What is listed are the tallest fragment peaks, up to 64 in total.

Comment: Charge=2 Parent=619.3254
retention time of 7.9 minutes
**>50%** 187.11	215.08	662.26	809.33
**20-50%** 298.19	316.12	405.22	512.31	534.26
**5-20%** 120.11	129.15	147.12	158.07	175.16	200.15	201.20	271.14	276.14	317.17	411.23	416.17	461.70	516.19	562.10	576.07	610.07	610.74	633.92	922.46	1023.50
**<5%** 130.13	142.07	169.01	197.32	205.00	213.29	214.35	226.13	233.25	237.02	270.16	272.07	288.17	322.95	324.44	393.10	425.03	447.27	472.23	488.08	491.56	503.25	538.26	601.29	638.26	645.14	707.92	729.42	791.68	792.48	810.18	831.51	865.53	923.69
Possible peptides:
1. DVTLFKETER | 0.99
Modifications: none
Molecular formula: C54H88N14O19
Precursor mass error: +1.0 ppm
Explained intensity: 74%
Backbone bonds with an ion: 7 of 9
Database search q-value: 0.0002
Measured neutral mass: 1236.636 Da
Matched peaks:
120.11: imm(F)
158.07: y1-NH3
175.16: y1
187.11: a2
215.08: b2
288.17: a3
298.19: b3-H2O
316.12: b3
405.22: y3
411.23: b4-H2O
461.70: y7^2
512.31: y8^2
516.19: y4-H2O
534.26: y4
662.26: y5
809.33: y6
810.18: y6 isotope
922.46: y7
1023.50: y8

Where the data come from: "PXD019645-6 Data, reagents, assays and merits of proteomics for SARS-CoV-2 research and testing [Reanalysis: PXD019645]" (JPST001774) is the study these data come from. The protease used was trypsin. Instrument = Orbitrap Fusion Lumos. Low-resolution MS/MS; allow 0.5 m/z on fragment masses.